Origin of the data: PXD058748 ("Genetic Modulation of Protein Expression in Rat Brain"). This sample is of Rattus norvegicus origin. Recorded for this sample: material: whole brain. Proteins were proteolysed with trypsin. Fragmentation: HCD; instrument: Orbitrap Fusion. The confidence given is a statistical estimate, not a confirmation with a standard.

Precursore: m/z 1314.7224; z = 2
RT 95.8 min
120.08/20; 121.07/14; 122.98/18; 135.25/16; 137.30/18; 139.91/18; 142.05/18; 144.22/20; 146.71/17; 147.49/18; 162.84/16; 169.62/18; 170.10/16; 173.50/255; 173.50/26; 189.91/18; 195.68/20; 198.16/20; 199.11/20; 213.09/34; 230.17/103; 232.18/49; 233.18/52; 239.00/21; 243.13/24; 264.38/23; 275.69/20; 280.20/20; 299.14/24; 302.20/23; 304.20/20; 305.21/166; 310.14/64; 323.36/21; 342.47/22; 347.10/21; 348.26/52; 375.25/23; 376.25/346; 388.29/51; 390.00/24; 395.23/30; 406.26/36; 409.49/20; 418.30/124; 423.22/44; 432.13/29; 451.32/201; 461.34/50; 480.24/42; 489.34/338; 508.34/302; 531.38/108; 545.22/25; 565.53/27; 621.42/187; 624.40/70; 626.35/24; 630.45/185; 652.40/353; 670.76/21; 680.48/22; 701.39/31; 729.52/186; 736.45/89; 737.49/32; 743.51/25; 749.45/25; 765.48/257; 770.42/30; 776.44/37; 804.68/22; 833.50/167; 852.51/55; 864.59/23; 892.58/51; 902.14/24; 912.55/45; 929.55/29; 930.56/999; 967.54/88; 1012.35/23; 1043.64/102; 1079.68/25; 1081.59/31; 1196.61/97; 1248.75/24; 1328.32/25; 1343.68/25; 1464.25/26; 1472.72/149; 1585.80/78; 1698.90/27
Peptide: [TMTpro]-ALYLSDNDFEILPPDIGK[TMTpro] (99%)
Mods: a TMTpro tag on the N-terminus and a TMTpro tag on K18; Formula: C109[13C]14H192N22[15N]4O36; Calculated mass: 2627.4344 Da; Intensity explained: 66%; Bonds covered: 17 of 17; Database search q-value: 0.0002; Precursor neutral mass: 2627.430 Da
Fragment assignments: 930.56 is y6, 652.40 is b3, 376.25 is b1, 489.34 is b2, 508.34 is y2, 765.48 is b4, 451.32 is y1, 621.42 is y3, 833.50 is y5, 305.21 is intact tag, 1472.72 is b10, 1043.64 is y7, 1196.61 is b8, 736.45 is y4, 967.54 is b6, 1585.80 is b11, 624.40 is a3, 310.14 is internal-PPD, 852.51 is b5, 348.26 is a1, 461.34 is a2, 912.55 is y6-H2O, 423.22 is internal-LPPD, 480.24 is internal-PPDIG, 213.09 is internal-PD, 737.49 is a4, 1081.59 is b7, 432.13 is internal-SDND, 1698.90 is b12, 1343.68 is b9, 243.13 is internal-EI, 120.08 is imm F